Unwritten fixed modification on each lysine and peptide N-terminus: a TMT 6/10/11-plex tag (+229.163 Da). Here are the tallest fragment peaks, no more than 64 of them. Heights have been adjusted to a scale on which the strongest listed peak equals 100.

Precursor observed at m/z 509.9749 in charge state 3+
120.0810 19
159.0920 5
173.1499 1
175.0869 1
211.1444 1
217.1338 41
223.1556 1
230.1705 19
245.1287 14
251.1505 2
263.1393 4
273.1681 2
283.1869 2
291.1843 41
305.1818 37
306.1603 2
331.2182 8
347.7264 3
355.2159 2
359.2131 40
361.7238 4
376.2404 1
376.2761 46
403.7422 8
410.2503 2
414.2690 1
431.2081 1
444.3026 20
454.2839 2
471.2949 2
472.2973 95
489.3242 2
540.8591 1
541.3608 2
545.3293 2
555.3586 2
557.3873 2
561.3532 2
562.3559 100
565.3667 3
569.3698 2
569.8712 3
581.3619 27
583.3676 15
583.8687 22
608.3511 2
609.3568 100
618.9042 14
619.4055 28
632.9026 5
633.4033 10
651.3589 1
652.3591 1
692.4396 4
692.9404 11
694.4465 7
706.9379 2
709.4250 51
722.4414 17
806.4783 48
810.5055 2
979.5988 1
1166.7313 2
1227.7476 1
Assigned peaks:
mz,ion
376.2761,y1+ +K
562.3559,y2+ +W
709.4250,y3+ +F
355.2159,y3++
806.4783,y4+ +P
403.7422,y4++
359.2131,b1+ +E
472.2973,b2+ +I
609.3568,b3+ +H
305.1818,b3++
722.4414,b4+ +L
361.7238,b4++
410.2503,b5++ +P
545.3293,y2-NH3+
273.1681,y2-NH3++
454.2839,b2-H2O+
331.2182,a1+
444.3026,a2+
581.3619,a3+
694.4465,a4+
211.1444,LP internal
217.1338,PF-CO internal
223.1556,IH-CO internal
245.1287,PF internal
251.1505,IH internal
431.2081,PFW internal
120.0810,F immonium
159.0920,W immonium
230.1705,whole tag
Plausible peptides:
1. EIHLPFWK (prob. 99%)
Mods: only the fixed ones
Calculated mass: 1526.9015 Da
Error: +0.9 ppm
Cleavages seen: 7 of 7

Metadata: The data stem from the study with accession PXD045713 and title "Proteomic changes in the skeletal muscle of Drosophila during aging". Source species: Drosophila melanogaster. Recorded for this sample: run type: fraction series; strain: w1118; material: thorax (skeletal muscle), male; mixed conditions: age 1 week and 8 weeks; fraction: 12. Digestion of the proteins employed trypsin. Tandem mass spectra were obtained on Orbitrap Fusion by means of HCD fragmentation.